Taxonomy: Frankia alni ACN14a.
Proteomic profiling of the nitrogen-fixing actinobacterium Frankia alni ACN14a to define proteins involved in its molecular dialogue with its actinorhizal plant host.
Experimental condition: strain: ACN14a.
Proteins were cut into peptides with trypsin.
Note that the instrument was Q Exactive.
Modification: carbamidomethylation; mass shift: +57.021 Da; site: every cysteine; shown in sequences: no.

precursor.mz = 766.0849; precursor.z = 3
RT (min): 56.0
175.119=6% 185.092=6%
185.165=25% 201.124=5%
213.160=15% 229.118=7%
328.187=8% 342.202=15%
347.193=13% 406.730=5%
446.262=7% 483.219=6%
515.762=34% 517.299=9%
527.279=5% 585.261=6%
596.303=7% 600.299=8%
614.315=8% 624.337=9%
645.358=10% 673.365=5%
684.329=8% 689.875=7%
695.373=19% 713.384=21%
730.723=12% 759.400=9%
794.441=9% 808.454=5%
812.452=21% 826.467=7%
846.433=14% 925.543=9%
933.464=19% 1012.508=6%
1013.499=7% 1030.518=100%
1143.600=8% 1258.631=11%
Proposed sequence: LVDAGASVVLLDLPSSNGAAVAEK
Chance of being right: 99%
Monoisotopic mass: 2295.2322 Da; Bond coverage: 17 of 23; Protein: Oxidoreductase (FRAAL4779, Q0RGG7)
What each peak is:
PS internal: 185.092
a2: 185.165
LD-28 internal: 201.124
b2: 213.160
LD internal: 229.118
b3: 328.187
LLD internal: 342.202
y3: 347.193
y4: 446.262
y11^2: 515.762
y5: 517.299
b6: 527.279
b7-18: 596.303
b7: 614.315
y7: 645.358
b8-18: 695.373
b8: 713.384
y8: 759.400
b9-18: 794.441
b9: 812.452
y9: 846.433
b10: 925.543
y10: 933.464
y11-18: 1012.508
y11-17: 1013.499
y11: 1030.518
y12: 1143.600
y13: 1258.631